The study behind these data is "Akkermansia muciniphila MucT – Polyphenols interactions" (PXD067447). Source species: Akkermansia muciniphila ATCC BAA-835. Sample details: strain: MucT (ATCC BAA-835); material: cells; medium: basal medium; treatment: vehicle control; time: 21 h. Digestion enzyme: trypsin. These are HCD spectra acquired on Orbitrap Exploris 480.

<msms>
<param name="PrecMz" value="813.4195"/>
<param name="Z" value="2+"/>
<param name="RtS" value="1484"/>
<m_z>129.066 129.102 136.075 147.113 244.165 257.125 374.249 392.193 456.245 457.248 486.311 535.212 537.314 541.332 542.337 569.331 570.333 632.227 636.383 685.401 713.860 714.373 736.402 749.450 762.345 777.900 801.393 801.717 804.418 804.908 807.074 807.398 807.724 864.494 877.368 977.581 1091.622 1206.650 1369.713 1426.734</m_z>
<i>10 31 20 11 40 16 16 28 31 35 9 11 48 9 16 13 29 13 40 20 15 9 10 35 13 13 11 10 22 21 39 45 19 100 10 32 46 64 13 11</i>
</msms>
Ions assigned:
147.11,y1 +K
374.25,y3 +AR
537.31,y4 +Y
636.38,y5 +V
864.49,y7 +DI
977.58,y8 +I
1091.62,y9 +N
1206.65,y10 +D
1369.71,y11 +Y
1426.73,y12 +G
777.90,y14^2 +GA
129.07,b2 +AG
257.13,b4 +AG
535.21,b6 +YD
762.35,b8 +NI
877.37,b9 +D
129.10,y1-H2O
632.23,b7-NH3
804.42,precursor-H2O^2
804.91,precursor-NH3^2
456.25,internal NIDI
136.08,imm. Y
Rank 1: AGAGYDNIDIVYARK, probability 0.99
PTMs: none
Molecular formula: C72H112N20O23
Theoretical neutral mass: 1624.8209 Da
Explained intensity: 60%
Cleavages seen: 13 of 14
Protein's organism: Akkermansia muciniphila